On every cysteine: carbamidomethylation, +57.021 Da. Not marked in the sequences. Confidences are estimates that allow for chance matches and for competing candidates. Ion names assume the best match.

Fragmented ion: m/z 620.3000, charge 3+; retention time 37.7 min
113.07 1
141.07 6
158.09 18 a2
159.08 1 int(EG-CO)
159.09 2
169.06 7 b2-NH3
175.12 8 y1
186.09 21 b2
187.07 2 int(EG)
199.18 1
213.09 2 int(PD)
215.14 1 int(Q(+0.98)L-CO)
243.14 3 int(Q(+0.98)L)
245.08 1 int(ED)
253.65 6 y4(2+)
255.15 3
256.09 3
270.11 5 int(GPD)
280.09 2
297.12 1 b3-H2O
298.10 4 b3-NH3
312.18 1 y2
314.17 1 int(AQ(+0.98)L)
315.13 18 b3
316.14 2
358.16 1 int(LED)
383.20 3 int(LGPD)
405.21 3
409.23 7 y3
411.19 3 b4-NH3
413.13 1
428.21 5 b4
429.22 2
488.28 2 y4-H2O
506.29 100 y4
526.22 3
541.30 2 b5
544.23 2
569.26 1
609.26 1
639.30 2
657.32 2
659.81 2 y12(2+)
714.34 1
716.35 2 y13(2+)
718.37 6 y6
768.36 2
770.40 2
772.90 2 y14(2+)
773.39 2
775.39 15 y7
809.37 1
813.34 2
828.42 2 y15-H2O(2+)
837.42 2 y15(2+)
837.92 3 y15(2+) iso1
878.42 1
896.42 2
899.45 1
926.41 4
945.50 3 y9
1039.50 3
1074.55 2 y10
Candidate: NAQ(+0.98)LLEDEGLGPDPPHR
Confidence: 0.85
Runners-up: none
Modified residues: deamidation on Q3; Molecular formula: C79H123N23O29; Calculated mass: 1857.8857 Da; Precursor error: -4.0 ppm; Matched intensity: 81%; Bond coverage: 12 of 16; Organism: Homo sapiens

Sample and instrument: Derived from Homo sapiens. Note that fragmentation was by HCD.